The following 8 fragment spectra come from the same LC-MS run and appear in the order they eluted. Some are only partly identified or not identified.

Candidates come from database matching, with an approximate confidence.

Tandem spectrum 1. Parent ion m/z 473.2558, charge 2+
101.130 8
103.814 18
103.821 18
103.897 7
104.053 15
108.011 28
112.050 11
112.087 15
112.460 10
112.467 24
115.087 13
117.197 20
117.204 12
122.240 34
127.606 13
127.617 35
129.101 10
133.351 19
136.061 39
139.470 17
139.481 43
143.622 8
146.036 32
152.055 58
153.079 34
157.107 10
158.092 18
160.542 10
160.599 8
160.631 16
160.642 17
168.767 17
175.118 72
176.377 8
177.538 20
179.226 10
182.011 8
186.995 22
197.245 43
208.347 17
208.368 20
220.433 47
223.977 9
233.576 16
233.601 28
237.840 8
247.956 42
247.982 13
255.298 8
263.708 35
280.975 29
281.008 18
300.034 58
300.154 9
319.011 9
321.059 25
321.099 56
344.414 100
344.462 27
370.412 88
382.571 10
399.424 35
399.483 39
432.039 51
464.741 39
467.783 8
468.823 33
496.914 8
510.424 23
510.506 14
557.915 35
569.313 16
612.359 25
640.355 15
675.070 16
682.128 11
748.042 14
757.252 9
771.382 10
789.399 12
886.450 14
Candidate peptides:
1. RAVQNAMR, 0.90
Modified residues: none | Calculated monoisotopic mass: 944.4974 Da | Precursor mass error: -0.4 ppm | Explained intensity: 12% | Backbone bonds with an ion: 4 of 7 | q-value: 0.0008
Assignments: 175.118 is y1, 464.741 is precursor-NH3(2+), 158.092 is y1-NH3, 569.313 is b5, 112.087 is immonium R-NH3, 640.355 is b6, 104.053 is immonium M, 789.399 is y7, 157.107 is y1-H2O, 771.382 is b7

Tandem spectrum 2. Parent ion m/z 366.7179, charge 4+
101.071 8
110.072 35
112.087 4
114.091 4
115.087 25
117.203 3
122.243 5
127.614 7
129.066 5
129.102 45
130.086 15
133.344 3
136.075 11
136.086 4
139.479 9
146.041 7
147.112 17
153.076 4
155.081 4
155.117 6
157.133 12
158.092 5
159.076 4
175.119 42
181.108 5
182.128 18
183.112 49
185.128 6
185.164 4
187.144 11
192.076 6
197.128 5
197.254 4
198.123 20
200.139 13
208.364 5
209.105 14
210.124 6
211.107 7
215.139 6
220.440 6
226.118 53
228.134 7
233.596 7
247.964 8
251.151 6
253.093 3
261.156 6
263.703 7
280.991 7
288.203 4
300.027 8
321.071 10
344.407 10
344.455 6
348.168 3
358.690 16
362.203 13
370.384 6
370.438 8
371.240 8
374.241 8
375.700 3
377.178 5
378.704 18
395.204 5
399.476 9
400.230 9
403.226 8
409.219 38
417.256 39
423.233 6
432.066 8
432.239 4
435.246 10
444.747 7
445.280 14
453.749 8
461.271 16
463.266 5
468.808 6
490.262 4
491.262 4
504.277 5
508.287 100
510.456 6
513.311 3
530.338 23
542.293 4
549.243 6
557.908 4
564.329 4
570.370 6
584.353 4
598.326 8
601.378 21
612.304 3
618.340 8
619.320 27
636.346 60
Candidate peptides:
1. AHKPGSATIALNKR, 0.99
Modified residues: none | Calculated monoisotopic mass: 1462.8368 Da | Precursor mass error: +3.9 ppm | Explained intensity: 19% | Backbone bonds with an ion: 7 of 13 | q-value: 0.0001
Assignments: 175.119 is y1, 417.256 is y3, 110.072 is immonium H, 530.338 is y4, 601.378 is y5, 209.105 is b2, 400.230 is y3-NH3, 423.233 is b9-H2O(2+), 158.092 is y1-NH3, 181.108 is a2, 564.329 is y11(2+), 432.239 is b9(2+), 112.087 is immonium R-NH3, 584.353 is y5-NH3, 513.311 is y4-NH3, 375.700 is b8(2+)
Likely co-fragmented peptide: QVLGTHVSQK, 3+, precursor 366.21. Ions: 147.112 is y1, 228.134 is b2, 362.203 is y3, 461.271 is y4, 598.326 is y5, 636.346 is b6

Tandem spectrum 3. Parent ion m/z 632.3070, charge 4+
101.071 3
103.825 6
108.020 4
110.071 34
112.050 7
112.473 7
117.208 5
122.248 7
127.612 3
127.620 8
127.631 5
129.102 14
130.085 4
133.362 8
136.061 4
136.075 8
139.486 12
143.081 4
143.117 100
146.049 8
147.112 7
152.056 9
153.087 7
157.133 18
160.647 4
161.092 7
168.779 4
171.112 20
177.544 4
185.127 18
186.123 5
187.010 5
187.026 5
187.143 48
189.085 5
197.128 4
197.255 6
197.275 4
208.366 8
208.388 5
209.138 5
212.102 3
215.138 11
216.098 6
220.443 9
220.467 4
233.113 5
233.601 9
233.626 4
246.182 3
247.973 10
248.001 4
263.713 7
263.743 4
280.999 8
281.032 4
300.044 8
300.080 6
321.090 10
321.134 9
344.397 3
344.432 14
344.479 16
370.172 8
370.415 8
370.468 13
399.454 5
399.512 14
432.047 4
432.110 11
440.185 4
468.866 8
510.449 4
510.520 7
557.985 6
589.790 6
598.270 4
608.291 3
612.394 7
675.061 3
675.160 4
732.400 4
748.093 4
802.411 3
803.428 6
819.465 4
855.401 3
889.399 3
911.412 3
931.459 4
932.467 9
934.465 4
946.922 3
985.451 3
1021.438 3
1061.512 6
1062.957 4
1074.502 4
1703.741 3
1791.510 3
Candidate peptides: no confident match

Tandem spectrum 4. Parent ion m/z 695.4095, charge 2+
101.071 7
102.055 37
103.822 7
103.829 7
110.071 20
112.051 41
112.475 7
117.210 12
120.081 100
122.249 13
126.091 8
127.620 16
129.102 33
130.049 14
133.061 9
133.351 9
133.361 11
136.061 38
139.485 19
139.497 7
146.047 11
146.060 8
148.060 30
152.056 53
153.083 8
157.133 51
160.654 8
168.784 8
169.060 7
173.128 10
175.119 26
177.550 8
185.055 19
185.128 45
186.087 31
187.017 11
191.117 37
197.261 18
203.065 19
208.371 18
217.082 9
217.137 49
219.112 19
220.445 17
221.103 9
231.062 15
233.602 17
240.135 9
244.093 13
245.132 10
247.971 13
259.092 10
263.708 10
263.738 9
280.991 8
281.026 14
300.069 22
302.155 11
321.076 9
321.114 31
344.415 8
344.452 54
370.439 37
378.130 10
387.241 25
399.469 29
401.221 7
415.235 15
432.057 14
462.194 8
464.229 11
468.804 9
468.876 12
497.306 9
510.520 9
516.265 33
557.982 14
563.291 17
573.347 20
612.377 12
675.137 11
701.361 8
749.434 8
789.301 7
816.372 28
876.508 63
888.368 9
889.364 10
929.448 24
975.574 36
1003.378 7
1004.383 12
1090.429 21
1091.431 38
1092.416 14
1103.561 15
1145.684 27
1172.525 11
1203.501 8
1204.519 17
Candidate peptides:
1. MIGLVGKKVGMTR, 0.99
Modified residues: none | Calculated monoisotopic mass: 1388.7996 Da | Precursor mass error: +3.5 ppm | Explained intensity: 17% | Backbone bonds with an ion: 7 of 12 | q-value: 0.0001
Assignments: 876.508 is y8, 217.137 is a2, 975.574 is y9, 1145.684 is y11, 175.119 is y1, 387.241 is a4, 573.347 is y11(2+), 563.291 is y5, 415.235 is b4, 302.155 is b3, 464.229 is y4, 245.132 is b2

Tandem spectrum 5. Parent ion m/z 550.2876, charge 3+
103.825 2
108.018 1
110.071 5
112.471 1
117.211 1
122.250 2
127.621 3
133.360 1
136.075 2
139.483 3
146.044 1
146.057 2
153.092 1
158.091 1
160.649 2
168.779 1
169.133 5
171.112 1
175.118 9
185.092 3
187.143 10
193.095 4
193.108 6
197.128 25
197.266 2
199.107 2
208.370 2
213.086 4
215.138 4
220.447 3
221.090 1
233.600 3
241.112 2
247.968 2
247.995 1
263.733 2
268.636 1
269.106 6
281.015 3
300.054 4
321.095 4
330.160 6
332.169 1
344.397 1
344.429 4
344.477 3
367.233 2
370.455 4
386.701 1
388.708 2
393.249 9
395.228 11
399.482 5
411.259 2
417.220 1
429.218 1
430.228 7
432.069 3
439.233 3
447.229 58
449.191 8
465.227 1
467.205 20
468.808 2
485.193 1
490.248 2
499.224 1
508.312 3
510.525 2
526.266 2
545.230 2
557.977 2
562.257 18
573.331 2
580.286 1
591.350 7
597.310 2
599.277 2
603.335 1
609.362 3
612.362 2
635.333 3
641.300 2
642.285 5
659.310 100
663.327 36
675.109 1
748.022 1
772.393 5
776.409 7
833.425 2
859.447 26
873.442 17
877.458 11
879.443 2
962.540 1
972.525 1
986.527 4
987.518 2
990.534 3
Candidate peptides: no confident match

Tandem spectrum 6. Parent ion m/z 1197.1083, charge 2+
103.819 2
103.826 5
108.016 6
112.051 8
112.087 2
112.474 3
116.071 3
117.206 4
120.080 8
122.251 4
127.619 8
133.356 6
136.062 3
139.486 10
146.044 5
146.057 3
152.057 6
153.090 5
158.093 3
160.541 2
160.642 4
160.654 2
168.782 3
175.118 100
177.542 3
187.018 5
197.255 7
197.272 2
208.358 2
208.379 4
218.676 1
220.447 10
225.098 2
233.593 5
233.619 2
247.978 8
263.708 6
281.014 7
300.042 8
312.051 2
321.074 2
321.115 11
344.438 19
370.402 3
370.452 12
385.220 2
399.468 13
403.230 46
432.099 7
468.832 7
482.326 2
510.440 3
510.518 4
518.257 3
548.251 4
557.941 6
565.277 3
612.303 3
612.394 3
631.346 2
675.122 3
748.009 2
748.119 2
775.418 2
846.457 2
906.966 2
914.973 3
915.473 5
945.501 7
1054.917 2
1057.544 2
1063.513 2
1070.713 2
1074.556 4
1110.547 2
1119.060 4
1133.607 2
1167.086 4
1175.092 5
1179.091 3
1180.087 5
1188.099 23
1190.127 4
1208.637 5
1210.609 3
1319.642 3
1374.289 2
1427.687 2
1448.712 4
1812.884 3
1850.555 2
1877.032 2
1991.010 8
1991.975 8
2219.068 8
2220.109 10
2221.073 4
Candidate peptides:
1. VGFFNPIASEKEEGTRLDLDR, 0.99
Modified residues: none | Calculated monoisotopic mass: 2392.2023 Da | Precursor mass error: -0.1 ppm | Explained intensity: 44% | Backbone bonds with an ion: 10 of 20 | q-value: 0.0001
Assignments: 175.118 is y1, 403.230 is y3, 1188.099 is precursor-H2O(2+), 2220.109 is y19-NH3, 2219.068 is b20, 120.080 is immonium F, 1991.010 is b18, 945.501 is y8, 915.473 is b9-H2O, 1448.712 is b13, 1074.556 is y9, 548.251 is b5-NH3, 1119.060 is y19(2+), 914.973 is y16(2+), 1319.642 is b12, 518.257 is y4, 158.093 is y1-NH3, 565.277 is b5, 1110.547 is y19-NH3(2+), 631.346 is y5, 846.457 is b8, 385.220 is y3-H2O, 1057.544 is y9-NH3, 112.087 is immonium R-NH3, 775.418 is b7

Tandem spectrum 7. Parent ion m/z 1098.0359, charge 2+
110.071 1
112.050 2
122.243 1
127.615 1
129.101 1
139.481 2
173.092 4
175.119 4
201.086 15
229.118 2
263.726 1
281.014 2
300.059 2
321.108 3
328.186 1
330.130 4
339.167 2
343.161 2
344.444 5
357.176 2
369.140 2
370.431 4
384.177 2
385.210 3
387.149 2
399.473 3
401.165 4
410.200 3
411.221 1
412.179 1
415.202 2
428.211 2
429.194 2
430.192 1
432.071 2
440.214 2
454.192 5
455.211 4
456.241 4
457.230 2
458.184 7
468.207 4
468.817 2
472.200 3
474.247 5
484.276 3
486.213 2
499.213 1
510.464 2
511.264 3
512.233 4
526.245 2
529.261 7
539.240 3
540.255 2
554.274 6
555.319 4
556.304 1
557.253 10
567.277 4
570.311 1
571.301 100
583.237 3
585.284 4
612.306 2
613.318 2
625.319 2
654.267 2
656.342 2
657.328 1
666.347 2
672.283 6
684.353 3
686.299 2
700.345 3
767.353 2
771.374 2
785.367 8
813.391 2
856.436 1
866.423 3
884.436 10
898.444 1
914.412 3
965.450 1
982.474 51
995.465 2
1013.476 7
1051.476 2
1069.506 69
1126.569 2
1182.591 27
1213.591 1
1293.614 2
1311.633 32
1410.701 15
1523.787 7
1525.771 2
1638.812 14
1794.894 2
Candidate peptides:
1. AEEAGVDLVEISPNAEPPVCR, 0.99
Modified residues: none | Calculated monoisotopic mass: 2194.0576 Da | Precursor mass error: -0.2 ppm | Explained intensity: 79% | Backbone bonds with an ion: 16 of 20 | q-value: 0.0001
Assignments: 571.301 is y5, 1069.506 is y10, 982.474 is y9, 1311.633 is y12, 1182.591 is y11, 201.086 is b2, 1410.701 is y13, 1638.812 is y15, 557.253 is b6, 884.436 is b9, 785.367 is b8, 458.184 is b5, 529.261 is a6, 1013.476 is b10, 1523.787 is y14, 672.283 is b7, 554.274 is y5-NH3, 474.247 is y4, 175.119 is y1, 401.165 is b4, 173.092 is a2, 330.130 is b3, 456.241 is y4-H2O, 539.240 is b6-H2O, 866.423 is b9-H2O, 700.345 is y6, 385.210 is GVDL internal, 343.161 is AGVD internal, 1293.614 is y12-H2O, 654.267 is b7-H2O, 995.465 is b10-H2O, 457.230 is DLVE internal, 357.176 is EAGV internal, 767.353 is b8-H2O, 771.374 is y7, 1794.894 is y17, 526.245 is y10-H2O(2+), 229.118 is DL internal, 1126.569 is b11, 387.149 is EEAG internal, 430.192 is a5, 856.436 is a9, 412.179 is PNAE internal, 1213.591 is b12, 965.450 is y9-NH3, 328.186 is VDL internal

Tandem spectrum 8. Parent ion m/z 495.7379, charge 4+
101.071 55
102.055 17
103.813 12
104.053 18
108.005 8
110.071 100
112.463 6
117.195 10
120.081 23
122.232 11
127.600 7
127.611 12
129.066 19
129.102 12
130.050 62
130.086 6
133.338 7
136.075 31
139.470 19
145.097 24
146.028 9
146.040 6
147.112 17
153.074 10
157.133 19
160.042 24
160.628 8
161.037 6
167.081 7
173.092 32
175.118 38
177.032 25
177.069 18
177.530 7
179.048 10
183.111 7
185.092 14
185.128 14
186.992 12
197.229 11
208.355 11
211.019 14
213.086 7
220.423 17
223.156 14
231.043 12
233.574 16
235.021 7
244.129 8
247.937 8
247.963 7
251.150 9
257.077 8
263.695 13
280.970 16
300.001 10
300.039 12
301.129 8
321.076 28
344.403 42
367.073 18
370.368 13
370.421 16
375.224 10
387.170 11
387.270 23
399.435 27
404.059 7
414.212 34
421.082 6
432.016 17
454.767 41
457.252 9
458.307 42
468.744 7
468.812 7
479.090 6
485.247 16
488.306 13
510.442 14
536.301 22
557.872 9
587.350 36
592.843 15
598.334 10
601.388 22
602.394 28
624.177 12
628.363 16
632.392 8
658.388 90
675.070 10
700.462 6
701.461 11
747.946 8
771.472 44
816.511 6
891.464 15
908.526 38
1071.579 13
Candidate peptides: none found

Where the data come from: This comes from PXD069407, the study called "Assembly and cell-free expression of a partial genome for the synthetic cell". Recorded for this sample: material: cell-free expression reaction (PURE system); time: 16 h at 37 °C; extract: tryptic digest. The proteins had been digested by trypsin. Acquisition was done on Q Exactive.